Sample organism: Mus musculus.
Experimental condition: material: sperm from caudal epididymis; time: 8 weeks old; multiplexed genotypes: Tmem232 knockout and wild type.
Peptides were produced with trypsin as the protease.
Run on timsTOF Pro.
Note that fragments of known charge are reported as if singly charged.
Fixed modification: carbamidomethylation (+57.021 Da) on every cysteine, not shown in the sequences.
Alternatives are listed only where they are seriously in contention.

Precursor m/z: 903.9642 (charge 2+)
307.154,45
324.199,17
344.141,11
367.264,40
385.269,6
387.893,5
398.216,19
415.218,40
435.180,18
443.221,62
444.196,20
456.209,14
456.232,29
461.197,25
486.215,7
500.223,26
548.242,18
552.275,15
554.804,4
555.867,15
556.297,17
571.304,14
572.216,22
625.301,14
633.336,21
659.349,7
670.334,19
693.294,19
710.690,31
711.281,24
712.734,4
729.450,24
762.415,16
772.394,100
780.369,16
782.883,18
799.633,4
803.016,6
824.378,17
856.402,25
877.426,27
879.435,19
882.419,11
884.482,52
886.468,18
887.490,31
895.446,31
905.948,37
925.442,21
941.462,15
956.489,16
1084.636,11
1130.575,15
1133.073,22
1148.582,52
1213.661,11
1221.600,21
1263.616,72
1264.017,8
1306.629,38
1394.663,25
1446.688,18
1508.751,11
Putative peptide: VISLMDTYLTNLHMR (firm, 99%)
Formula: C79H131N21O23S2
Calculated mass: 1805.9168 Da
Order not shown by the fragments: V1-L4, T7-Y8, L9-T10, H13-R15
Peak assignments:
- 443.22: y3
- 556.30: y4
- 659.35: b6
- 670.33: y5
- 884.48: y7
- 895.45: parent-17(2+)
- 1130.58: y9-18
- 1148.58: y9
- 1263.62: y10
- 1394.66: y11